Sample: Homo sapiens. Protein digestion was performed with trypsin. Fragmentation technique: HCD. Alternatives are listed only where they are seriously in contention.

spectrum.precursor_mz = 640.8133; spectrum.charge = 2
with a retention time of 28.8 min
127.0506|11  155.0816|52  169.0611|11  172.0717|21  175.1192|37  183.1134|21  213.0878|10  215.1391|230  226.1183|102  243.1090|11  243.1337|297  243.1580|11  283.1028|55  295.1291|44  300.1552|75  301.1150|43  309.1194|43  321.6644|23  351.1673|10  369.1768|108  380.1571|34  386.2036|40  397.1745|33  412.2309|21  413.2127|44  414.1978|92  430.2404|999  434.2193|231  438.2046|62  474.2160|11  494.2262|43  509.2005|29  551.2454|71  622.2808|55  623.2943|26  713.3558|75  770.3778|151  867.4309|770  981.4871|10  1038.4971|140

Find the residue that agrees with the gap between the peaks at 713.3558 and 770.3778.
gap=57.0220; residue=glycine (G); residue mass=57.0215

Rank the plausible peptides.
LEGNPGAPDPASR
Probability correct: 99%

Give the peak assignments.
430.24 is y4, 867.43 is y9, 243.13 is b2, 434.22 is y9++, 215.14 is a2, 770.38 is y8, 1038.50 is y11, 226.12 is internal-PGA, 414.20 is b4, 300.16 is b3, 713.36 is y7, 551.25 is b6-NH3, 283.10 is internal-EGN-H2O, 622.28 is b7-NH3, 155.08 is internal-PG, 413.21 is y4-NH3, 301.12 is internal-EGN, 494.23 is b5-NH3, 386.20 is a4, 175.12 is y1, 397.17 is b4-NH3, 321.66 is y6++, 172.07 is internal-GN, 412.23 is y4-H2O, 213.09 is internal-PD

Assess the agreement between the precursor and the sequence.
Theoretical m/z 640.8151; mass error -2.8 ppm.